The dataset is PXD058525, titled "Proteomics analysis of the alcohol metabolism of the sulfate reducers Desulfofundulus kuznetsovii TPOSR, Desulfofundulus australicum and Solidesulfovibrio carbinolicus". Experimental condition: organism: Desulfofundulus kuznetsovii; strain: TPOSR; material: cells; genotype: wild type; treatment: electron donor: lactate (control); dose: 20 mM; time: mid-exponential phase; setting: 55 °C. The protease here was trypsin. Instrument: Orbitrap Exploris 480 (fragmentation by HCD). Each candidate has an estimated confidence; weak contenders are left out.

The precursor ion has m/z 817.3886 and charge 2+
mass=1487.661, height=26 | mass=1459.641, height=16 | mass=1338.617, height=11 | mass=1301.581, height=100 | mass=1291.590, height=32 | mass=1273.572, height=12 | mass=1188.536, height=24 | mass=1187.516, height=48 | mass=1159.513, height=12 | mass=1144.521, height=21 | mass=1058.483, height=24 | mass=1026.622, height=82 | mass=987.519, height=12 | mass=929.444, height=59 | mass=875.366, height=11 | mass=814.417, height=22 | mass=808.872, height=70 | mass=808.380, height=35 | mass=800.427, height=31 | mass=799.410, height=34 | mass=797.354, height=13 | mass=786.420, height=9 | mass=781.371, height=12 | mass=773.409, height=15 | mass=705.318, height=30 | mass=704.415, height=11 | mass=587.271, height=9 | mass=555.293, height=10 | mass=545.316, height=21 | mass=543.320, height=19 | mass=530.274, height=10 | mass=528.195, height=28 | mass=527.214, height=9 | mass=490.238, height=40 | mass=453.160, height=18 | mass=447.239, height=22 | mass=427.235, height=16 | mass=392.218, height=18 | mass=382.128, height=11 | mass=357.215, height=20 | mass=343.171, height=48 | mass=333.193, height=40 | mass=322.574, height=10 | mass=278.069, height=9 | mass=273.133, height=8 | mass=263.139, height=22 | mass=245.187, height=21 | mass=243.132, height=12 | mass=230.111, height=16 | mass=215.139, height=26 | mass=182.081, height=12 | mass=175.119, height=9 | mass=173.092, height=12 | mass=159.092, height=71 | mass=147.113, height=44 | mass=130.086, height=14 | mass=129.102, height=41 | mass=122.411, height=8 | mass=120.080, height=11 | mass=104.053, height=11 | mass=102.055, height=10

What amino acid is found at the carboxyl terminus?
Lysine [K].

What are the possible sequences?
RADFPNLDEENWK
Chance of being right: 99%

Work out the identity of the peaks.
147.113 y1, 333.193 y2, 447.239 y3, 705.318 y5, 1144.521 y9, 1291.590 y10, 343.171 b3, 490.238 b4, 814.417 b7, 929.444 b8, 1058.483 b9, 1187.516 b10, 1301.581 b11, 1487.661 b12, 129.102 y1-H2O, 130.086 y1-NH3, 1273.572 y10-H2O, 1459.641 y12-H2O, 786.420 a7, 808.380 precursor-H2O 2+, 808.872 precursor-NH3 2+, 102.055 Imm-E, 120.080 Imm-F, 159.092 Imm-W

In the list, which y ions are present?
y1, y2, y3, y5, y9 and y10.

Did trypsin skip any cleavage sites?
Count: 1. Location: after R1.

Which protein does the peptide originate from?
Adenylylsulfate reductase subunit A (SAMN02745219_03058, A0A1M6L506, Desulfofundulus thermosubterraneus), residues 589 to 601.

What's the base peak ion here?
m/z 1301.581 is labelled b11, which refers to the first 11 residues (RADFPNLDEEN), charge 1+.